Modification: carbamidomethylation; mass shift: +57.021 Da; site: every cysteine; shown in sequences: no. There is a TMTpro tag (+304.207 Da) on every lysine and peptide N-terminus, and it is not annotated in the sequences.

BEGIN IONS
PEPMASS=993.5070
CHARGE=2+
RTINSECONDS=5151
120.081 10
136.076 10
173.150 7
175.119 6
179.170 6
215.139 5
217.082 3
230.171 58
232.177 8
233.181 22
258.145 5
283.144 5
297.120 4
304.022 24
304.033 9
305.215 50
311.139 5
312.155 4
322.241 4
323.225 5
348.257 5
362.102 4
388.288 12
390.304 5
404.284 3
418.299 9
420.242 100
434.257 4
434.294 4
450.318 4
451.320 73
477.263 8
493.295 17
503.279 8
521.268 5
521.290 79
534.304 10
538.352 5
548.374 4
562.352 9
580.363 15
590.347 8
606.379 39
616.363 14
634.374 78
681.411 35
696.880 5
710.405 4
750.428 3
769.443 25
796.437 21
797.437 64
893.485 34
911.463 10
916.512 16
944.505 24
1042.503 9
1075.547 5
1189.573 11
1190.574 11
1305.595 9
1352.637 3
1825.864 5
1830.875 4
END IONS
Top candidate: DTLYFMDDTEK, 99%
Mods: only the fixed ones
From protein: Long-chain fatty acid transport protein 2 (Slc27a2, P97524)
Precursor neutral mass: 1984.999 Da
Annotated peaks: Imm-F at 120.081 | Imm-Y at 136.076 | int. TL at 215.139 | int. DT at 217.082 | int. YF-CO at 283.144 | tag ion at 305.215 | int. YF at 311.139 | int. MDD at 362.102 | b1 at 420.242 | y1-NH3 at 434.294 | y1 at 451.320 | a2 at 493.295 | b2-H2O at 503.279 | b2 at 521.290 | y2-H2O at 562.352 | y2 at 580.363 | a3 at 606.379 | b3-H2O at 616.363 | b3 at 634.374 | y3 at 681.411 | a4 at 769.443 | y4 at 796.437 | b4 at 797.437 | y5 at 911.463 | a5 at 916.512 | b5 at 944.505 | y6 at 1042.503 | b6 at 1075.547 | y7 at 1189.573 | b7 at 1190.574 | b8 at 1305.595 | y8 at 1352.637

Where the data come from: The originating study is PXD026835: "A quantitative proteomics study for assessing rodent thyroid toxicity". Derived from Rattus norvegicus. Male Wistar rats were fed the direct thyroid toxicant propylthiouracil or the indirect toxicant phenytoin at two doses for 2 or 4 weeks, or 4 weeks plus 2 weeks recovery, with vehicle-diet controls, to study thyroid toxicity by multi-omics. Liver and thyroid proteomes were measured in TMTpro 16-plex mixes, each combining treatment groups, controls and a pooled reference. The runs here are the two fractions of one liver TMT mix. Experimental condition: strain: Wistar (RjHan:WI), male; material: liver; fraction: 1. The digestion used trypsin. Recorded with HCD fragmentation (instrument: Q Exactive HF).